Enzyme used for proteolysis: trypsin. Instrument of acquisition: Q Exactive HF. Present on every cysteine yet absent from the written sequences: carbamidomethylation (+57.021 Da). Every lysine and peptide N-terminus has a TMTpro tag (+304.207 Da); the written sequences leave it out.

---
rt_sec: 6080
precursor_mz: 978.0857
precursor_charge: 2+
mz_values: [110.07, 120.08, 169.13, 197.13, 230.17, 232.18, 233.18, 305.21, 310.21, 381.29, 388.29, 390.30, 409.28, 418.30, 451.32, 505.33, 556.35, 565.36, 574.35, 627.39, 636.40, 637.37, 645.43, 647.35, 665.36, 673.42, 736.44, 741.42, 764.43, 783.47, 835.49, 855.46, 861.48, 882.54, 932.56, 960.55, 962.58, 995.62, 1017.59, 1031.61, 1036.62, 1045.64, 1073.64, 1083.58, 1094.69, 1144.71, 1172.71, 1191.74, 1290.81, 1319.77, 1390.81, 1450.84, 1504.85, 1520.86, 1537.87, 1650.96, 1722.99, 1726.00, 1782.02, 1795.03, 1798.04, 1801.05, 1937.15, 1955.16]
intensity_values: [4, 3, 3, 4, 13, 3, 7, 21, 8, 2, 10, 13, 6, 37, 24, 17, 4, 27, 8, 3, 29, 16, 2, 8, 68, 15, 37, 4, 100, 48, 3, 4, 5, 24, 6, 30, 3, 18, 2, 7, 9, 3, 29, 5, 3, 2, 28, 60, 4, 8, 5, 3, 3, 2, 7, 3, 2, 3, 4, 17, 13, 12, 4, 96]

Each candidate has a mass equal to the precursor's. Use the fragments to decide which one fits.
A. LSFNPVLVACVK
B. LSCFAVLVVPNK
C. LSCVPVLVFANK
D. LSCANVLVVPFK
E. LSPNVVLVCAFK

Best fit: C
Series b and y, matched ions: 7 for A, 10 for B, 22 for C, 8 for D and 6 for E.

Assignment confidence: near certain, 99%
Explained peaks: 451.32: y1, 565.36: y2, 636.40: y3, 783.47: y4, 882.54: y5, 995.62: y6, 1094.69: y7, 1191.74: y8, 1290.81: y9, 1450.84: y10, 1537.87: y11, 418.30: b1, 505.33: b2, 665.36: b3, 764.43: b4, 861.48: b5, 960.55: b6, 1073.64: b7, 1172.71: b8, 1319.77: b9, 1390.81: b10, 1504.85: b11, 1520.86: y11-17, 647.35: b3-18, 390.30: a1, 637.37: a3, 736.44: a4, 932.56: a6, 1045.64: a7, 1144.71: a8, 1955.16: prec, 169.13: internal-VP-28, 197.13: internal-VP, 310.21: internal-PVL, 409.28: internal-VPVL, 556.35: internal-PVLVF, 627.39: internal-PVLVFA, 120.08: Imm-F, 305.21: intact tag